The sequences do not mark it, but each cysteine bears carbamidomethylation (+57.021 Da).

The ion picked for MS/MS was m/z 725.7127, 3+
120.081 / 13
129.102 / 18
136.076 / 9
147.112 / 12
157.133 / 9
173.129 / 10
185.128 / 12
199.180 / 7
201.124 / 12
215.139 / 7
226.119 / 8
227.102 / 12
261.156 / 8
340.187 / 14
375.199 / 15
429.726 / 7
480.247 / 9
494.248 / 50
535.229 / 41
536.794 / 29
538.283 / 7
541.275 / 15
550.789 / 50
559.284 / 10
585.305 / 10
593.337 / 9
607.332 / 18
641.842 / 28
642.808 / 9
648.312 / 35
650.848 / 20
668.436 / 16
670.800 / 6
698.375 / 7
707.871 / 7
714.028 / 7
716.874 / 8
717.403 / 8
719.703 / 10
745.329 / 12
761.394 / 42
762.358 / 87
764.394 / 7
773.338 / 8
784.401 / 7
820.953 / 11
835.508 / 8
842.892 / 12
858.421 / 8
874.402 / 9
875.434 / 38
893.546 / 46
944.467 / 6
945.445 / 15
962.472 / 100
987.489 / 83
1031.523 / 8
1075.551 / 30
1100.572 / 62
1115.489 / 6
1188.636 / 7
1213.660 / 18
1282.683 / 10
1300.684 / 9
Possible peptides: {"ITERNFPELLSLNLCNNK": "99%"}
PTMs: only the fixed ones
Precursor error: +0.4 ppm
Order taken from the database: E3-F6
Explained peaks:
m/z 120.081: Imm-F
m/z 129.102: y1-H2O
m/z 147.112: y1
m/z 173.129: LS-CO internal
m/z 201.124: LS internal
m/z 215.139: b2
m/z 227.102: PE internal
m/z 261.156: y2
m/z 340.187: PEL internal
m/z 375.199: y3
m/z 429.726: b7++
m/z 494.248: b8++
m/z 535.229: y4
m/z 538.283: y9++
m/z 550.789: b9++
m/z 607.332: b10++
m/z 641.842: b11-H2O++
m/z 648.312: y5
m/z 650.848: b11++
m/z 707.871: y12++
m/z 719.703: parent-H2O+++
m/z 745.329: y6-NH3
m/z 761.394: b6
m/z 762.358: y6
m/z 820.953: b14++
m/z 875.434: y7
m/z 944.467: y8-H2O
m/z 945.445: y8-NH3
m/z 962.472: y8
m/z 987.489: b8
m/z 1031.523: y17++
m/z 1075.551: y9
m/z 1100.572: b9
m/z 1188.636: y10
m/z 1213.660: b10
m/z 1282.683: b11-H2O
m/z 1300.684: b11

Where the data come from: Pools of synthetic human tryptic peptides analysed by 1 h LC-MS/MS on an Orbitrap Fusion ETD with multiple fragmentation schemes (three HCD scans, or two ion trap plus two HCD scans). Sample conditions: run type: standard. For these spectra the fragmentation method was HCD. Sample: chemically synthesised peptides.